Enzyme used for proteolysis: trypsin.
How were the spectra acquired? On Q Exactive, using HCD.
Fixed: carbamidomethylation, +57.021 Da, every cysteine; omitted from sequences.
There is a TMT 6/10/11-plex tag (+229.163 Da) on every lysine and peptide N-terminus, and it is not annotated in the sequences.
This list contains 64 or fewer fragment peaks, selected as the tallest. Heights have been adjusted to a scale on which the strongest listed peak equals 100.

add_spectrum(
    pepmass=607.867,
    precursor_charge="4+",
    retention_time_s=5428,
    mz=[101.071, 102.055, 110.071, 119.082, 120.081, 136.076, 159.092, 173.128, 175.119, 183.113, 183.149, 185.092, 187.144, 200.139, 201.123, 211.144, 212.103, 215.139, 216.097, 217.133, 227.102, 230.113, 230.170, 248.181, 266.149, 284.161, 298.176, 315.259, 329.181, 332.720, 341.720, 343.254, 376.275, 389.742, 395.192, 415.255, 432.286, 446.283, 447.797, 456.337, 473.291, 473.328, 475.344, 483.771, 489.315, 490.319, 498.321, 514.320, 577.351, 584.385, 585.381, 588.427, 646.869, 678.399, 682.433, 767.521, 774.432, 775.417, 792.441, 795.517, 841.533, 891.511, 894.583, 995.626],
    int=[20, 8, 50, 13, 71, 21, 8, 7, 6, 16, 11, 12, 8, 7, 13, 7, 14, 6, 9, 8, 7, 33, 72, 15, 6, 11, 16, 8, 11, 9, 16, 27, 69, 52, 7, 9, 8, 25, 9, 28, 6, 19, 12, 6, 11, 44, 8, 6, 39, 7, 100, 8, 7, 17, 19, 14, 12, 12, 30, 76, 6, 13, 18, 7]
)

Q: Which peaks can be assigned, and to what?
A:
ion	m/z
y1 +K	376.28
y2 +N	490.32
y3 +S	577.35
y4 +T	678.40
y5 +N	792.44
y6 +V	891.51
b1 +L	343.25
b2 +L	456.34
b3 +E	585.38
b4 +P	682.43
b5 +L	795.52
b6 +V	894.58
b7 +T	995.63
y2-NH3	473.29
y5-H2O	774.43
y5-NH3	775.42
a1	315.26
a5	767.52
int VT-CO	173.13
int VT-H2O	183.11
int PL-CO	183.15
int TL-CO	187.14
int VT	201.12
int PL	211.14
int TQ-H2O	212.10
int TL	215.14
int NT	216.10
int EP	227.10
int TQ	230.11
int VTQ	329.18
int VTTL	415.26
Q immonium	101.07
E immonium	102.06
tag ion	230.17

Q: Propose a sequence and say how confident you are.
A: LLEPLVTQVTTLVNTSNK
Confidence: near certain, 99%

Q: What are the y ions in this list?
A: y1, y2, y3, y4, y5 and y6.